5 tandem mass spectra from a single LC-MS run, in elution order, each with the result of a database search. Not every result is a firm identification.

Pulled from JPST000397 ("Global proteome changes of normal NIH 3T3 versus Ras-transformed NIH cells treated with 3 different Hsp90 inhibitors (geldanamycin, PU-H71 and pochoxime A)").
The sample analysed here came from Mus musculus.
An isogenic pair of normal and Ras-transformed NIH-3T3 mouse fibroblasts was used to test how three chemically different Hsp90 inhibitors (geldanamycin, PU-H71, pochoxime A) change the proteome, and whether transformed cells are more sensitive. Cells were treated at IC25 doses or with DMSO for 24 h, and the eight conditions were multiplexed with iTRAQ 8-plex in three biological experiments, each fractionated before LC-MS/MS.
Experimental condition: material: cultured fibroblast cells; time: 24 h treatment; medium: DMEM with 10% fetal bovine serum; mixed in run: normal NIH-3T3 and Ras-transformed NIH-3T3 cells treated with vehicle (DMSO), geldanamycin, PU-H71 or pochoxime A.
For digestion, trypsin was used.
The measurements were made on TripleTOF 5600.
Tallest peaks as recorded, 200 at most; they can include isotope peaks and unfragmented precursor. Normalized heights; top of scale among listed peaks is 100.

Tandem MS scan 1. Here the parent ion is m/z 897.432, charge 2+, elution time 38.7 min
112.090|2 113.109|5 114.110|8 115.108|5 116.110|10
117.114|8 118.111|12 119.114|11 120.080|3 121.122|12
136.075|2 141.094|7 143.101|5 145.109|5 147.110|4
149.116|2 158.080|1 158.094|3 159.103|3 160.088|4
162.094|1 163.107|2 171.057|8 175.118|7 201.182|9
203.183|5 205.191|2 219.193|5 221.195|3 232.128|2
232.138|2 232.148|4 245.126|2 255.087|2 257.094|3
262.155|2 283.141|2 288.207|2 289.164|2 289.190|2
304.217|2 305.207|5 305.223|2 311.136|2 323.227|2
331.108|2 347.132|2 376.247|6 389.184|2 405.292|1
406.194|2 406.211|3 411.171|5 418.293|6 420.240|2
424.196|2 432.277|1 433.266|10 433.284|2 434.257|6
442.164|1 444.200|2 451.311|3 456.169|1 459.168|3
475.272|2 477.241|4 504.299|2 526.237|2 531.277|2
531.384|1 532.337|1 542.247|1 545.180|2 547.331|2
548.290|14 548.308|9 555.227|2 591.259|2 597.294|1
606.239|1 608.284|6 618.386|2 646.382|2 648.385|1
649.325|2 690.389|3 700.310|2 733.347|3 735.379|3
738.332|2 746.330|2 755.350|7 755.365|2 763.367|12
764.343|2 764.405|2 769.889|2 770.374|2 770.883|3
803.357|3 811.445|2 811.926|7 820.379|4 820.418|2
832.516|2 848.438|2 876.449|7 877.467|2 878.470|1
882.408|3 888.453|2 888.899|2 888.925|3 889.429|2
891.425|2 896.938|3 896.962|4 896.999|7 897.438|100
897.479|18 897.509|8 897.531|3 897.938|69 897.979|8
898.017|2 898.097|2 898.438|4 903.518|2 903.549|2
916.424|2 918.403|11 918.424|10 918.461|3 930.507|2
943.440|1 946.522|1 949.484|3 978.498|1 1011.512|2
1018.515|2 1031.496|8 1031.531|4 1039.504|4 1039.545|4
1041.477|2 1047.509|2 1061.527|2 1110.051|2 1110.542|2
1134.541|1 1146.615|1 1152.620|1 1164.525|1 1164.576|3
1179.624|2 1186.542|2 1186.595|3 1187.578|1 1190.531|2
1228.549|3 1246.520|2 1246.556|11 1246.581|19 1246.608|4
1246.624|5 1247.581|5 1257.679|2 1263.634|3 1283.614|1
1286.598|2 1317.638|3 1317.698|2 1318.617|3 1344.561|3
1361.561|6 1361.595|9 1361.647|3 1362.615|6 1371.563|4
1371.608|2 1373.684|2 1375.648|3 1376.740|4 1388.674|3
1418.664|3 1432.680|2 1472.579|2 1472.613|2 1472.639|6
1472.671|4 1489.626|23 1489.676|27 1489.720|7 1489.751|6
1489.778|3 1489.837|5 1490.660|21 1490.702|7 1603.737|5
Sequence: no reliable match
Precursor neutral mass: 1792.849 Da

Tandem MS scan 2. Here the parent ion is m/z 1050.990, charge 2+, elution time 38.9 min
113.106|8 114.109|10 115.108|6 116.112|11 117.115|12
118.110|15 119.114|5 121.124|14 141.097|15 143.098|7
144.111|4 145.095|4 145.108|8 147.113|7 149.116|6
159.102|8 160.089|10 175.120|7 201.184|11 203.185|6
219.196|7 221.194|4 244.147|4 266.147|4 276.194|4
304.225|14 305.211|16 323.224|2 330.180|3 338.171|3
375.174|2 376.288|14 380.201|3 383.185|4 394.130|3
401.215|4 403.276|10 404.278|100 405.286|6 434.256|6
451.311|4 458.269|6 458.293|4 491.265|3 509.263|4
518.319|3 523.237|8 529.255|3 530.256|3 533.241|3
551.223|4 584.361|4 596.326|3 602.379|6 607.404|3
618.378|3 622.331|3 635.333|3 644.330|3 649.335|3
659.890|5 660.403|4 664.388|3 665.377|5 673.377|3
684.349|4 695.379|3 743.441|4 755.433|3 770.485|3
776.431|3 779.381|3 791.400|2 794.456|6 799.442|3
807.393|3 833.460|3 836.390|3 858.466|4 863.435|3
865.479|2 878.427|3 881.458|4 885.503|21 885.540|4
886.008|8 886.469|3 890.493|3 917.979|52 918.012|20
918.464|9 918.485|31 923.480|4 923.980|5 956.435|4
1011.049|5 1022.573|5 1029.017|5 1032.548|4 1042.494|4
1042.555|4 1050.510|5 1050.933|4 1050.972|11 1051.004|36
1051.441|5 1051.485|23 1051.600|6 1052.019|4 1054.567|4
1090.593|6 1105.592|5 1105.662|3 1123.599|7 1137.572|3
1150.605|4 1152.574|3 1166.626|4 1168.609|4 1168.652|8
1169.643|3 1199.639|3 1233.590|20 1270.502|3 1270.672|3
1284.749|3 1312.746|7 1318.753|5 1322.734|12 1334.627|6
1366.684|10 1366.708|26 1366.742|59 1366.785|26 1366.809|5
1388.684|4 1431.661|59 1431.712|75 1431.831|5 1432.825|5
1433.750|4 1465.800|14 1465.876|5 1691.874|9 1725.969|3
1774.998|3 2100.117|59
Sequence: none found
Precursor neutral mass: 2099.965 Da

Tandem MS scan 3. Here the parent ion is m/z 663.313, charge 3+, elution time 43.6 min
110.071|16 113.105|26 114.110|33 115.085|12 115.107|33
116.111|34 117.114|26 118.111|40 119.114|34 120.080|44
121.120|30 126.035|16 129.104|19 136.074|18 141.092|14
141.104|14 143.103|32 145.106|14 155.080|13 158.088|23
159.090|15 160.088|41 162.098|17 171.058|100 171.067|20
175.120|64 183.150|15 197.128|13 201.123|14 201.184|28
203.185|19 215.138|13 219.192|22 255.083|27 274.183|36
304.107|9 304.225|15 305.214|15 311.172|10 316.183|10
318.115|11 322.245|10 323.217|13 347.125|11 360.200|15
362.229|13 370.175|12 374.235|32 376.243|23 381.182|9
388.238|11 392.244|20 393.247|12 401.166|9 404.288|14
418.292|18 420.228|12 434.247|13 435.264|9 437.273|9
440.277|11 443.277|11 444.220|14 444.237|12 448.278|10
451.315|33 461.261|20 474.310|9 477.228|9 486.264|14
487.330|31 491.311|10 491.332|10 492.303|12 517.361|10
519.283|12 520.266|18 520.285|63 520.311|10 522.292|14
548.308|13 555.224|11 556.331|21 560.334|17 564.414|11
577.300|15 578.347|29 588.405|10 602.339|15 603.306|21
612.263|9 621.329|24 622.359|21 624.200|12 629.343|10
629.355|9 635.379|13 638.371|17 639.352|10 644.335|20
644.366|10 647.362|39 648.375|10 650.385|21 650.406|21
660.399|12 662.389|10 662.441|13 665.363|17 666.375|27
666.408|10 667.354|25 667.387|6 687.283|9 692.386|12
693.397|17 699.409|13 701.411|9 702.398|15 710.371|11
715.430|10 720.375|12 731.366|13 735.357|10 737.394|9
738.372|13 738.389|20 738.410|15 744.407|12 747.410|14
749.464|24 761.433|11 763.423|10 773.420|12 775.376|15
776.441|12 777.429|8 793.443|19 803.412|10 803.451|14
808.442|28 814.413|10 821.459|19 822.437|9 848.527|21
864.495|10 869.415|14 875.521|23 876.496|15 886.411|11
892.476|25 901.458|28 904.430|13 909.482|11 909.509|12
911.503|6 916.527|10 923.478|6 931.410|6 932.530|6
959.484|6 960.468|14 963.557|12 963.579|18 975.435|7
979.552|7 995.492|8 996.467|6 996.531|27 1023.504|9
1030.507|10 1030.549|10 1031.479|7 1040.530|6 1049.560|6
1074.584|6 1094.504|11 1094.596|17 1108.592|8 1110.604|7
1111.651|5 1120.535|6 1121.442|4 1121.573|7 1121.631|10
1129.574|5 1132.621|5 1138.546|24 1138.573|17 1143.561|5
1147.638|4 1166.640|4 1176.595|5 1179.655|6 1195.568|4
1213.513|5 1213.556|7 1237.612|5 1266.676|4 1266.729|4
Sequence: no confident match
Precursor neutral mass: 1986.917 Da

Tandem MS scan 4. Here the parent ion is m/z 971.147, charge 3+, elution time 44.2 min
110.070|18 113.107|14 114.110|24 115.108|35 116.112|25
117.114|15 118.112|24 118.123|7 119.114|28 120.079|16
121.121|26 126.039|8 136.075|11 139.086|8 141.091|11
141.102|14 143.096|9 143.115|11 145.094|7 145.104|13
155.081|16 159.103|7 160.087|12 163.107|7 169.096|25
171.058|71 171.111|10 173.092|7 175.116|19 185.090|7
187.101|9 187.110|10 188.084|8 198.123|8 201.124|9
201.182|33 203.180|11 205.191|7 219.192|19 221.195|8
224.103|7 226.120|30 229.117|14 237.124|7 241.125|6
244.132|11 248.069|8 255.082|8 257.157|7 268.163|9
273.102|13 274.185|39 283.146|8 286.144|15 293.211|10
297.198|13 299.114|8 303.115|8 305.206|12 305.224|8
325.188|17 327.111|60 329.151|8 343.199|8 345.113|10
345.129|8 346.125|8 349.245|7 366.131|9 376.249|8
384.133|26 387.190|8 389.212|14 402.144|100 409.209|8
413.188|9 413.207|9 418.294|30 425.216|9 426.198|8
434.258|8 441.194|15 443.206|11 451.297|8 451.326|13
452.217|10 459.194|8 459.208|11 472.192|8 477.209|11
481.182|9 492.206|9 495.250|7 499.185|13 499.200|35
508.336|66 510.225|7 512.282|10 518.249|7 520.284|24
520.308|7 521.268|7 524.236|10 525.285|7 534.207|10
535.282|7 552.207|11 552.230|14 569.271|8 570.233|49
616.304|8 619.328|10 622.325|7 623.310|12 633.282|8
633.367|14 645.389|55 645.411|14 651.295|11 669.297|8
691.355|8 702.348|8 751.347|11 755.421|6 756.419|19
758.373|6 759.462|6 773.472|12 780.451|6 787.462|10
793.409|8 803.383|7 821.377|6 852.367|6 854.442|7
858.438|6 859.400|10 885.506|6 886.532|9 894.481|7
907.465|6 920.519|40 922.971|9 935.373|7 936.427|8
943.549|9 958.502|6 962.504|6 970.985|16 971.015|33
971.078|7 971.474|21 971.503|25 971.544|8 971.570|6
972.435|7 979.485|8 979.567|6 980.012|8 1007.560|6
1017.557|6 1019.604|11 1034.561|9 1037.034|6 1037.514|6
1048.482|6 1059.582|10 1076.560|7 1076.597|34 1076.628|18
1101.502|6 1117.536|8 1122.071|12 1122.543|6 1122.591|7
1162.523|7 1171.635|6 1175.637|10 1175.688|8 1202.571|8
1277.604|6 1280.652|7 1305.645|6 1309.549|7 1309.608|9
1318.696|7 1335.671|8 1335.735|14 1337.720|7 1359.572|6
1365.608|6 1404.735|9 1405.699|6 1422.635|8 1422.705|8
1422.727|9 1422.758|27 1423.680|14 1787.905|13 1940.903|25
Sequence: none found
Precursor neutral mass: 2910.419 Da

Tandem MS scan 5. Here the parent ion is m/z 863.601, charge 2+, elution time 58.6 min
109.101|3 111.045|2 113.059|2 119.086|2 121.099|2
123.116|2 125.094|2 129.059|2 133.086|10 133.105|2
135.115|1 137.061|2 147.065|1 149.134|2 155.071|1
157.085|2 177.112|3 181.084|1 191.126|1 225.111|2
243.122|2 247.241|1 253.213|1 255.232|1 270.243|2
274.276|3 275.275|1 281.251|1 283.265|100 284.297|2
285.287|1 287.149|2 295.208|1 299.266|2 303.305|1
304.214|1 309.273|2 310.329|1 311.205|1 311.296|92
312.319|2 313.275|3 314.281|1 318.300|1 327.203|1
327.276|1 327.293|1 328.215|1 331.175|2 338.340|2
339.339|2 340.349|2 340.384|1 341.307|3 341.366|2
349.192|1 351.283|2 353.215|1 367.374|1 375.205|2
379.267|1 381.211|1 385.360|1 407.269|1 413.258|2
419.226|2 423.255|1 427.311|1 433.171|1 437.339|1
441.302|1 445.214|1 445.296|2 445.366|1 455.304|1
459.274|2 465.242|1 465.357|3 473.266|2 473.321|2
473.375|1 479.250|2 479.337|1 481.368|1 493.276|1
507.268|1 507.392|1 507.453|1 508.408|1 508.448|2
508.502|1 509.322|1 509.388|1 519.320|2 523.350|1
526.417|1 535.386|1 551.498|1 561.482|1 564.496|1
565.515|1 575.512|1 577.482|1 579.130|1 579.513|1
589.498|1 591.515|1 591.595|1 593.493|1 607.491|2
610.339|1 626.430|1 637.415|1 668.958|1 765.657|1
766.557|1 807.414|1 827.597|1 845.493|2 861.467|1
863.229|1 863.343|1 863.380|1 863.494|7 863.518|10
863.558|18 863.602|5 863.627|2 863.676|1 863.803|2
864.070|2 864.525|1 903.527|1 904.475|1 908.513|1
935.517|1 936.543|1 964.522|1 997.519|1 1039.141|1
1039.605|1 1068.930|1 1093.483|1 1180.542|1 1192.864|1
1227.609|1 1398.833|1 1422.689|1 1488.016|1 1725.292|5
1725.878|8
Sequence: no peptide assigned
Precursor neutral mass: 1725.187 Da